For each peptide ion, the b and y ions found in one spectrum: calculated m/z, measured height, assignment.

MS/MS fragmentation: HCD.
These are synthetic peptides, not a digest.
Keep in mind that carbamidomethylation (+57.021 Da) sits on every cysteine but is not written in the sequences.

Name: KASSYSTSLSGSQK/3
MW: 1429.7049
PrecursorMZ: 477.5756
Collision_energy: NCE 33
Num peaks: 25
147.113 57 y1+
200.139 22 b2+
253.632 32 y5++
269.137 4 b5++
275.171 53 y2+
287.171 32 b3+
310.174 21 y6++
312.653 20 b6++
353.690 6 y7++
362.203 94 y3+
374.203 82 b4+
404.214 12 y8++
419.225 296 y4+
506.257 999 y5+
506.751 7 b10++
537.267 177 b5+
572.778 34 y11++
619.341 287 y6+
624.299 95 b6+
706.373 257 y7+
725.346 61 b7+
807.421 64 y8+
812.378 134 b8+
894.453 15 y9+
925.463 20 b9+

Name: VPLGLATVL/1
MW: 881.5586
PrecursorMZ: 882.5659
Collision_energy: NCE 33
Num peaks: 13
132.102 12 y1+
197.128 462 b2+
231.170 74 y2+
310.213 246 b3+
332.218 35 y3+
367.234 999 b4+
403.255 23 y4+
480.318 762 b5+
516.339 16 y5+
551.355 727 b6+
652.403 577 b7+
751.471 180 b8+
783.497 182 y8+

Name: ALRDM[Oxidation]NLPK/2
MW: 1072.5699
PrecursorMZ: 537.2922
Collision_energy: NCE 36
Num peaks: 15
147.113 179 y1+
185.128 13 b2+
244.166 999 y2+
302.150 10 b5++
341.230 46 b3+
357.250 31 y3+
359.171 70 b6++
415.713 10 b7++
456.257 88 b4+
471.293 9 y4+
603.292 63 b5+
618.328 13 y5+
717.335 556 b6+
733.355 36 y6+
830.419 302 b7+

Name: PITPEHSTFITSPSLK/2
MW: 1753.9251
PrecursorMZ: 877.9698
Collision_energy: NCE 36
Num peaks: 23
147.113 389 y1+
211.144 839 b2+
260.197 265 y2+
312.192 495 b3+
347.229 176 y3+
444.282 999 y4+
531.314 282 y5+
538.287 35 b5+
609.330 253 y11++
632.361 259 y6+
675.346 117 b6+
722.378 211 y13++
745.445 221 y7+
772.901 169 y14++
863.426 48 b8+
892.514 170 y8+
993.562 305 y9+
1010.494 160 b9+
1080.594 512 y10+
1123.578 56 b10+
1217.652 224 y11+
1311.658 45 b12+
1443.748 251 y13+

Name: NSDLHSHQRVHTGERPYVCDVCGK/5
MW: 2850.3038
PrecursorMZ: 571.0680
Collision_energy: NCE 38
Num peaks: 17
147.113 408 y1+
202.082 94 b2+
204.134 710 y2+
307.139 127 b8+++
364.165 999 y3+
463.233 455 y4+
549.241 70 y9++
578.260 183 y5+
644.977 57 y16+++
720.324 241 y12++
733.350 244 y18+++
738.291 265 y6+
762.360 582 y19+++
770.848 136 y13++
799.875 133 b14++
808.047 128 y20+++
837.359 94 y7+

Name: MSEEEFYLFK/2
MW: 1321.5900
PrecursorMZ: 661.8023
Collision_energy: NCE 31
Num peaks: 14
147.113 184 y1+
219.080 333 b2+
294.181 494 y2+
348.122 87 b3+
359.202 12 y5++
407.265 387 y3+
477.165 40 b4+
570.329 372 y4+
606.208 14 b5+
717.397 346 y5+
846.440 389 y6+
975.482 575 y7+
1104.525 560 y8+
1191.557 999 y9+

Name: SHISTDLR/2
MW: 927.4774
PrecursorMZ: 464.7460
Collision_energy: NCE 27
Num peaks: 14
175.119 45 y1+
225.098 999 b2+
288.203 291 y2+
338.182 324 b3+
403.230 16 y3+
421.230 247 y7++
425.214 29 b4+
504.278 58 y4+
526.262 2 b5+
591.310 741 y5+
641.289 90 b6+
704.394 904 y6+
754.373 8 b7+
841.453 3 y7+